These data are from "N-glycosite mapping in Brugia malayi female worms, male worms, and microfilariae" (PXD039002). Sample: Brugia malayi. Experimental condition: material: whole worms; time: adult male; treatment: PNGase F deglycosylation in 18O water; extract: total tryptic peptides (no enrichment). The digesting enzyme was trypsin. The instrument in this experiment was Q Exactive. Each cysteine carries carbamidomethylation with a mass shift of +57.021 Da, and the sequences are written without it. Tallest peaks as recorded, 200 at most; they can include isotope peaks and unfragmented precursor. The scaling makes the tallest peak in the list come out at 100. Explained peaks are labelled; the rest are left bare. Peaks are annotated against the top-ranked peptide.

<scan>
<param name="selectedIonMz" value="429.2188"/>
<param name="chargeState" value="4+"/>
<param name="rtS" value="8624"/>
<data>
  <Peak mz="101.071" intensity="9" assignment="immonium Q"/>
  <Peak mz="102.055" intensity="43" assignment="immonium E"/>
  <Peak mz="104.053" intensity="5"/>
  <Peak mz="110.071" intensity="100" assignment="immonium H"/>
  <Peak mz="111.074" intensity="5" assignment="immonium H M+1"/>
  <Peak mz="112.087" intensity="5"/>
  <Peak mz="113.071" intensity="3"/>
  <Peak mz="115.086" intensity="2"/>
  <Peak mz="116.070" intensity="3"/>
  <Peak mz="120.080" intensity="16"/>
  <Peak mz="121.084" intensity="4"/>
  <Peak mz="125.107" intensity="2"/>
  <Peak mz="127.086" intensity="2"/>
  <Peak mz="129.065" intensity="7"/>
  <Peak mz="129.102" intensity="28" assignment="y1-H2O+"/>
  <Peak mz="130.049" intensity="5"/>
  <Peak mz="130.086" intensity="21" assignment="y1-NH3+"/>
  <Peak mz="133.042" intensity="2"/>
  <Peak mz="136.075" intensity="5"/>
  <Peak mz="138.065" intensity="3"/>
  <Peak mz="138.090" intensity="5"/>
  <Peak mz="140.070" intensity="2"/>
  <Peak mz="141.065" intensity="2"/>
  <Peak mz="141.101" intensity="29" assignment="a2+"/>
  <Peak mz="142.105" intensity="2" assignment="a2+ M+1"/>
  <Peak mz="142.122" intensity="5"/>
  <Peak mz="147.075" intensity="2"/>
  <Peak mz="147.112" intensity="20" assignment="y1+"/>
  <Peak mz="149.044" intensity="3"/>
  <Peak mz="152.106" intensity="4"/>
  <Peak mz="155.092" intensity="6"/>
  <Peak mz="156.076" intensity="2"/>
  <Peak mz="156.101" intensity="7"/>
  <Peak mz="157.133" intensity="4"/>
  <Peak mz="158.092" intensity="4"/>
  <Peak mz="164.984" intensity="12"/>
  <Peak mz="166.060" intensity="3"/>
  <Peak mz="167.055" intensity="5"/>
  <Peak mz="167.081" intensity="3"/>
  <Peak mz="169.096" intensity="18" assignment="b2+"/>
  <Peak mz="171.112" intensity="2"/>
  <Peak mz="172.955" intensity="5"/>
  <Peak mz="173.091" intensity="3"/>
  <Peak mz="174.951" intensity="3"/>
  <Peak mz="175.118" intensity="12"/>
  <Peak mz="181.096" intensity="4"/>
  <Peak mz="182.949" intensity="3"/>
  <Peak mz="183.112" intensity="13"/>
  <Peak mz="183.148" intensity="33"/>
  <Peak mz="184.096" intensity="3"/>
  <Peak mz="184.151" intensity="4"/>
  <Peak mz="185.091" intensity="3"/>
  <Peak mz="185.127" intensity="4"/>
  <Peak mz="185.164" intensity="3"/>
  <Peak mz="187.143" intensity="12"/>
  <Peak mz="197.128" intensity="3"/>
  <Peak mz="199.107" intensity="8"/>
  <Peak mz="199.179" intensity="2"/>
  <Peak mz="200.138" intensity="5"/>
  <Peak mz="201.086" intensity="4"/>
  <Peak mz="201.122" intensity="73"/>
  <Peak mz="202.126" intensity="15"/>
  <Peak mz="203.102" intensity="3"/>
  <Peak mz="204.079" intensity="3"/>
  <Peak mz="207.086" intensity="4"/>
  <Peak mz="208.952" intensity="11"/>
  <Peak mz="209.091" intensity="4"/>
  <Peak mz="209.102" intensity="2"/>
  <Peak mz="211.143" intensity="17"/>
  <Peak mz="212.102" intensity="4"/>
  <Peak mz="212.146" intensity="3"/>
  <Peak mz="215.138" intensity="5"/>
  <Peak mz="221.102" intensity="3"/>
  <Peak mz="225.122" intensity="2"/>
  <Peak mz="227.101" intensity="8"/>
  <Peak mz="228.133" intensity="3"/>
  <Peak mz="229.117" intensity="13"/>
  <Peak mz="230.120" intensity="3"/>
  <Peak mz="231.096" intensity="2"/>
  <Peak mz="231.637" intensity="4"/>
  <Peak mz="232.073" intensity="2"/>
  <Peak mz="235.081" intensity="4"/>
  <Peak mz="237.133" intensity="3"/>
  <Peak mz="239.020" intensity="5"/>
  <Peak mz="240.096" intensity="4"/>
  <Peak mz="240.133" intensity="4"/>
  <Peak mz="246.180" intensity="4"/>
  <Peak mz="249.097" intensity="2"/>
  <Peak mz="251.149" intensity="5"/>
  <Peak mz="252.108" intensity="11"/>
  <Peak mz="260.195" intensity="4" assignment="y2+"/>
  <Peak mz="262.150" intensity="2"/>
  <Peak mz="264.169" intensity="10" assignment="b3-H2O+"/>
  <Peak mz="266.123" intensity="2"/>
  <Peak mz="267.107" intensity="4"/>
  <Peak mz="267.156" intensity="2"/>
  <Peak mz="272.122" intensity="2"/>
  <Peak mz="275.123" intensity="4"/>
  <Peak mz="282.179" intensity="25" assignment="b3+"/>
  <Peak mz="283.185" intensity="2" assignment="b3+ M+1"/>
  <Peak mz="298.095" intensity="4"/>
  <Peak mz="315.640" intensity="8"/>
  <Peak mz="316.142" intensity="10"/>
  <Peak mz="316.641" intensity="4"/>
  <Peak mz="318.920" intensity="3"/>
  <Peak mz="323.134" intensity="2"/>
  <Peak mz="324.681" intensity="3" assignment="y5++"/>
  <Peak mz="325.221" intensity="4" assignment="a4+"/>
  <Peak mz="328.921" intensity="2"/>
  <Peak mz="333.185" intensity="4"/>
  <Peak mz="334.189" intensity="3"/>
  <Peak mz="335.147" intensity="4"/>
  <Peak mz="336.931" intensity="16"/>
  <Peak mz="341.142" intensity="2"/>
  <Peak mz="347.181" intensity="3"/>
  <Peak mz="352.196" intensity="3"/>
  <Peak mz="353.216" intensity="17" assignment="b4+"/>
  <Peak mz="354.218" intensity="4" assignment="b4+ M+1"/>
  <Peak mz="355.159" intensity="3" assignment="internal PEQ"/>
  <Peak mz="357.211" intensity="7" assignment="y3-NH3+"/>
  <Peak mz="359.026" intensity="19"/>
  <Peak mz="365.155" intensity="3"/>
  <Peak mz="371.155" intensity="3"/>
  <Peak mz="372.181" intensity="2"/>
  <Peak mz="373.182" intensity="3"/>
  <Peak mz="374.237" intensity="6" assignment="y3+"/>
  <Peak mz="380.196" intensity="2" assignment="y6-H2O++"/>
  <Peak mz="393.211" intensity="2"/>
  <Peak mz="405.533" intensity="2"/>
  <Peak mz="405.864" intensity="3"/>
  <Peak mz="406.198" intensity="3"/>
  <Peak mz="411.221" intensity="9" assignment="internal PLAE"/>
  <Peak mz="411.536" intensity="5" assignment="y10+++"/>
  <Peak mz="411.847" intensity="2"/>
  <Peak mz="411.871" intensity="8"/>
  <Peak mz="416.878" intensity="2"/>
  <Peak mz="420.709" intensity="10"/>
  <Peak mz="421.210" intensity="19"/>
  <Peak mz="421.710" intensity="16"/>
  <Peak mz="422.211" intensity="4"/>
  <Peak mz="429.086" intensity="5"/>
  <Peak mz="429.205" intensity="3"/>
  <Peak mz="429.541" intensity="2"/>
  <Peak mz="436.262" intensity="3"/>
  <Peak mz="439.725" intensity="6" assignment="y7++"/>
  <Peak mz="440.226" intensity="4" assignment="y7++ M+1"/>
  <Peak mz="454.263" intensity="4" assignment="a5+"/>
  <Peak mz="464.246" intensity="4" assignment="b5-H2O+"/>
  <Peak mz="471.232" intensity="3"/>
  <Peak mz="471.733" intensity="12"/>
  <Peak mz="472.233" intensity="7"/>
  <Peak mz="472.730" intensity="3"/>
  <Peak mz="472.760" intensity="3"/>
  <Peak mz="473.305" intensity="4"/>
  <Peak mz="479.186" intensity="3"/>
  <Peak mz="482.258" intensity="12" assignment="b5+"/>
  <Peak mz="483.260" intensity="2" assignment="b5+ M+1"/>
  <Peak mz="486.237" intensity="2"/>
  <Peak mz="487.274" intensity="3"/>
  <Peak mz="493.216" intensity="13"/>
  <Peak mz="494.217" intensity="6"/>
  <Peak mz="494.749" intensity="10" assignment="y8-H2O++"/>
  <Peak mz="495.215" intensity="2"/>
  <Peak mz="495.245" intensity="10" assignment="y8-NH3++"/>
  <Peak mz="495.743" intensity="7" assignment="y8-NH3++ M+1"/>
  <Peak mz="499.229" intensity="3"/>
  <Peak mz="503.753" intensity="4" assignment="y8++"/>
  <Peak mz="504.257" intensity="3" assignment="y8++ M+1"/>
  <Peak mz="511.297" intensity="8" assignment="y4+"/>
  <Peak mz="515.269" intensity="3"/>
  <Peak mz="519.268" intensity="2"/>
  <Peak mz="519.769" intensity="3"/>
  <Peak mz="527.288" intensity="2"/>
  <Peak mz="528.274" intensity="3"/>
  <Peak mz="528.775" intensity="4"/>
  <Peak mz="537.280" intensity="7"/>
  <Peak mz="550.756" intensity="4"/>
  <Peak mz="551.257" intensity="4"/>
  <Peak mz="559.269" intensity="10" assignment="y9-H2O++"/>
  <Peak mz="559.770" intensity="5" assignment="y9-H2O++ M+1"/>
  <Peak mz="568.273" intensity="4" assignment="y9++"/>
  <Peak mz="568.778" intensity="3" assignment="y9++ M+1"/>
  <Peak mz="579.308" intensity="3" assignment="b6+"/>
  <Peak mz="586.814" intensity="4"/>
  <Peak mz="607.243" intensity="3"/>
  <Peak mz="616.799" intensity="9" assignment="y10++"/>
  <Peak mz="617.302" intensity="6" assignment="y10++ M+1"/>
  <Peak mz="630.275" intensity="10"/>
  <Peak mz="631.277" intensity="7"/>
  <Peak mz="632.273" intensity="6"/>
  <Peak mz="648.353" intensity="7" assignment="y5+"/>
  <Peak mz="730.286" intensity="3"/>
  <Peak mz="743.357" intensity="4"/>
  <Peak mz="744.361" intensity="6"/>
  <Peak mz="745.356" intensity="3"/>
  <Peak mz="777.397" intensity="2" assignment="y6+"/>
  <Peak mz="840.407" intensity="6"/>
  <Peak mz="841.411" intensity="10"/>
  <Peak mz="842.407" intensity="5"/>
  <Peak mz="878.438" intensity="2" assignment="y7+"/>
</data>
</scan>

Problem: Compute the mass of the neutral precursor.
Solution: Take the m/z, subtract 1.00728, multiply what remains by 4, and you get 1712.846 Da.

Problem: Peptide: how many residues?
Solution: Length: 15 residues.

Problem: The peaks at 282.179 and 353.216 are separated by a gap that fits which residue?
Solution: The residue mass of alanine (A) is 71.037, which matches the gap of 71.037.

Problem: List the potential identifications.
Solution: APLAEPEQTEHHNLK [confident]